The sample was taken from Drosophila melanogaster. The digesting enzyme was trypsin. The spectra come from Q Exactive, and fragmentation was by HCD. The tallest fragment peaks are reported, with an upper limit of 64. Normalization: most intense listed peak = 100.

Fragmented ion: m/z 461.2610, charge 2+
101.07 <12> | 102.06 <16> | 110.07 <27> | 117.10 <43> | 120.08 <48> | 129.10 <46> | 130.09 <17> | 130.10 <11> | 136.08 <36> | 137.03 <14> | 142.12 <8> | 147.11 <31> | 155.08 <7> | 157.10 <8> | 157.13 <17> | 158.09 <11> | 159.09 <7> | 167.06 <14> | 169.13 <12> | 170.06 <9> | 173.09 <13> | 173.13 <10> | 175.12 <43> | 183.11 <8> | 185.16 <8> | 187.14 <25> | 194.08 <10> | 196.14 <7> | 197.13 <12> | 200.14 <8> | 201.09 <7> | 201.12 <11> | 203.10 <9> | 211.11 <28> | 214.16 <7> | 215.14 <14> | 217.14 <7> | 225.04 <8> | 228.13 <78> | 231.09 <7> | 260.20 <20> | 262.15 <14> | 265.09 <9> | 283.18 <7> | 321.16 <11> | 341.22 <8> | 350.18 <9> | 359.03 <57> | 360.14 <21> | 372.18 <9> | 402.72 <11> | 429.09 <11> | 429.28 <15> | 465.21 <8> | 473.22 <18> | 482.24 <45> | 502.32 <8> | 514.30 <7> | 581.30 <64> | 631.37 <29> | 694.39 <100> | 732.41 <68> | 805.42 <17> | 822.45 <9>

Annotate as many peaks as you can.
y1 +R = 175.12; y4 +GSY = 482.24; y5 +V = 581.30; y6 +I = 694.39; y7 +Q = 822.45; b2 +VQ = 228.13; b3 +I = 341.22; y1-NH3 = 158.09; y2-NH3 = 321.16; y4-NH3 = 465.21; y7-NH3 = 805.42; y7-H2O 2+ = 402.72; b2-NH3 = 211.11; a2 = 200.14; immonium Q = 101.07; immonium Y = 136.08

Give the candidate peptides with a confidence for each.
VQIVGSYR
Certainty: near certain, 99%

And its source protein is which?
DNA replication licensing factor Mcm3 (Mcm3, Q9XYU1), residues 232 to 239.

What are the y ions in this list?
y1, y4, y5, y6 and y7.

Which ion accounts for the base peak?
m/z 694.39 is due to y6, that is, the last 6 residues (IVGSYR), charge 1+.

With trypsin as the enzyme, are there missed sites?
No missed cleavages.